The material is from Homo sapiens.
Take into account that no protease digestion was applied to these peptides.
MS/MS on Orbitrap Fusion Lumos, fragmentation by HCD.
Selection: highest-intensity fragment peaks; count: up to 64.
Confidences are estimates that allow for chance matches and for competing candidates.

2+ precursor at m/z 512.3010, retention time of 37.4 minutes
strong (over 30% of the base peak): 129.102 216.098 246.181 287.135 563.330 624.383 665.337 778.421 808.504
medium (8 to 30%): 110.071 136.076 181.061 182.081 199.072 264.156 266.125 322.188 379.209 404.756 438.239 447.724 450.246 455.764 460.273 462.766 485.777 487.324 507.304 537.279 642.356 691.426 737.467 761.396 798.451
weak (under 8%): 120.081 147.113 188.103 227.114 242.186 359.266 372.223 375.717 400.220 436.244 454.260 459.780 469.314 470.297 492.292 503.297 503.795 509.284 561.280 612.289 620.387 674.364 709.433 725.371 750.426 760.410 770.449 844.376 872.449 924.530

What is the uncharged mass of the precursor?
Evaluating 2 × (m/z − 1.00728) gives 1022.587 Da.

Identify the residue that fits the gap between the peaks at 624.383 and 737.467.
The gap equals 113.084 and corresponds to leucine or isoleucine (L/I), which has a residue mass of 113.084.

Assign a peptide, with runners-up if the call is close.
SQAIHQLKV
Confidence in the match: very high, 99%
Other contenders: none in contention

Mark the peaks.
- b_2, 216.098
- y_7, 808.504
- b_3, 287.135
- b_7, 778.421
- y_5, 624.383
- b_6, 665.337
- y_2, 246.181
- y_6, 737.467
- int(QAIH), 450.246
- int(IHQ), 379.209
- y_4, 487.324
- int(HQ), 266.125
- immonium H, 110.071
- int(HQLK), 507.304
- b_5, 537.279
- y_8-NH3²⁺, 460.273
- b_2-NH3, 199.072
- b_7-NH3, 761.396
- y_7²⁺, 404.756
- int(AIH), 322.188
- a_7, 750.426
- int(LK), 242.186
- int(IHQL), 492.292
- precursor-H2O²⁺ iso1, 503.795
- precursor-H2O²⁺, 503.297
- a_4, 372.223
- a_5, 509.284
- y_4-H2O, 469.314
- a_2, 188.103
- b_7-H2O, 760.410
- b_4, 400.220
- y_4-NH3, 470.297
- y_3, 359.266